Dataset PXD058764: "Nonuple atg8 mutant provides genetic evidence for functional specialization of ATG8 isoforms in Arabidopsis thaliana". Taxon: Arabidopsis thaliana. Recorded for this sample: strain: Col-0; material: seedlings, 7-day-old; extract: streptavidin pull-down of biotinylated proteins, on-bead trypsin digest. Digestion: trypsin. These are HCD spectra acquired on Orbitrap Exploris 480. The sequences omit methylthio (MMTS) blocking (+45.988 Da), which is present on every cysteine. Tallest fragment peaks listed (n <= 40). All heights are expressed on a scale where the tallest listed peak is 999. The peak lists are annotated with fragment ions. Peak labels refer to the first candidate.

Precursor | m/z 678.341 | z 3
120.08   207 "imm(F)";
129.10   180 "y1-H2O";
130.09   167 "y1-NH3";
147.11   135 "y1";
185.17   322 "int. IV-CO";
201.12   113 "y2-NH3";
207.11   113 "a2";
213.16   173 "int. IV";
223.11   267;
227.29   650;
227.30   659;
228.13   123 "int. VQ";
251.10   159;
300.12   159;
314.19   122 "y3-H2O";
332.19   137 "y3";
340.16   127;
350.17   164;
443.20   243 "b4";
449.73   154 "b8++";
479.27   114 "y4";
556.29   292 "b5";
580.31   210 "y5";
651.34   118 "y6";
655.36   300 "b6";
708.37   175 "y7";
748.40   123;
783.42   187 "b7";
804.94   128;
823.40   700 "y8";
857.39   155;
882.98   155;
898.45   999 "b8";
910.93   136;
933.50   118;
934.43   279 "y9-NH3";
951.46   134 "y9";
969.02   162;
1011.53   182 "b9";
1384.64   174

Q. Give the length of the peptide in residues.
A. 19 residues in total.

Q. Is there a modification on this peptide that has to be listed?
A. Yes - deamidation on N12.

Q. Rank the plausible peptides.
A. SFAHIVQDLAQN(+0.98)GATFNAK
Probability: 99%
Runners-up: none close

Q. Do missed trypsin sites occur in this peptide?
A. There are none.

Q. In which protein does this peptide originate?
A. At1g13730 (At1g13730, Q9LMX6), residues 217 to 235.

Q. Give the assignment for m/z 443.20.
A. The peak at m/z 443.20 is the ion b4, which here means the first 4 residues (SFAH), charge 1+.